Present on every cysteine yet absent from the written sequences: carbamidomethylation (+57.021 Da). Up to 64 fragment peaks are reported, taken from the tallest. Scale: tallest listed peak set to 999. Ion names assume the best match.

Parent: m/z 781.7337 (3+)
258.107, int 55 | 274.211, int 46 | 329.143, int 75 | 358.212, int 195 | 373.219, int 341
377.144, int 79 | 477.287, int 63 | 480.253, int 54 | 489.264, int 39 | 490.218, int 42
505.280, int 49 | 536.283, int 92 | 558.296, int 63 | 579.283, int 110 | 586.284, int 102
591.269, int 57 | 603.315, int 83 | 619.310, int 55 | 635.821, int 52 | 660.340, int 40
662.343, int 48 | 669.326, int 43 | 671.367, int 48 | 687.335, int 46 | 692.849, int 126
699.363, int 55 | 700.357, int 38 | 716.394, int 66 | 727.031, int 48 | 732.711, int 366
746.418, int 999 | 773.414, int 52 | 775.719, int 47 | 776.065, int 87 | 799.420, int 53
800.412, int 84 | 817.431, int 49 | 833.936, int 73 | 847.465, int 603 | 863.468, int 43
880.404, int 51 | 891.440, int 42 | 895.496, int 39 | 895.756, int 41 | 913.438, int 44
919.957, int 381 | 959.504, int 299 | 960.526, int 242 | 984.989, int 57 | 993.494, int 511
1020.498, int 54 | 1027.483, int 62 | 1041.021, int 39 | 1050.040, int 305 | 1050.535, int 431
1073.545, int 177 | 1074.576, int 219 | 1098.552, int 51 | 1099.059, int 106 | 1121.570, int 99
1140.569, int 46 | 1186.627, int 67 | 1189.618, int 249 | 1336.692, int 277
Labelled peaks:
959.504 y8
480.253 y8^2+
1073.545 y9
1186.627 y10
662.343 y11^2+
833.936 y14^2+
891.440 y15^2+
919.957 y16^2+
993.494 y17^2+
1050.040 y18^2+
700.357 y18^3+
1098.552 y19^2+
732.711 y19^3+
358.212 b3
505.280 b4
1020.498 b9
579.283 b10^2+
635.821 b11^2+
692.849 b12^2+
1099.059 b19^2+
984.989 y17-NH3^2+
1041.021 y18-H2O^2+
477.287 a4
775.719 precursor-H2O^3+
776.065 precursor-NH3^3+
1050.535 y18^2+ M+1
ID: FPLFGDLTEHLNPDEKELTK
ID confidence: 99%
Close rivals: -
Modified residues: none; Elemental formula: C107H163N25O34; Share of listed intensity explained: 45%; Organism: Myxococcus xanthus; Order taken from the database: L7-E9, P13-T19
Probably co-isolated: ILFDNLTPLYPTR (2+), giving y3 373.219, y4 536.283, b5 603.315, b6 716.394, y6 746.418, y7 847.465, y10 1189.618, y11 1336.692

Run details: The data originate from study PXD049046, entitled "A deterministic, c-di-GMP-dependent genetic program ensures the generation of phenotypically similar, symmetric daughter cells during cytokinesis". Sample origin: Myxococcus xanthus. Sample conditions: material: cells; treatment: biotin 100 µM and cephalexin 35 µg/ml; time: 4 h; medium: 1% CTT liquid medium; extract: streptavidin enrichment of biotinylated proteins, on-bead tryptic digest. Digest: trypsin. Acquisition details: instrument Orbitrap Exploris 480, fragmentation HCD.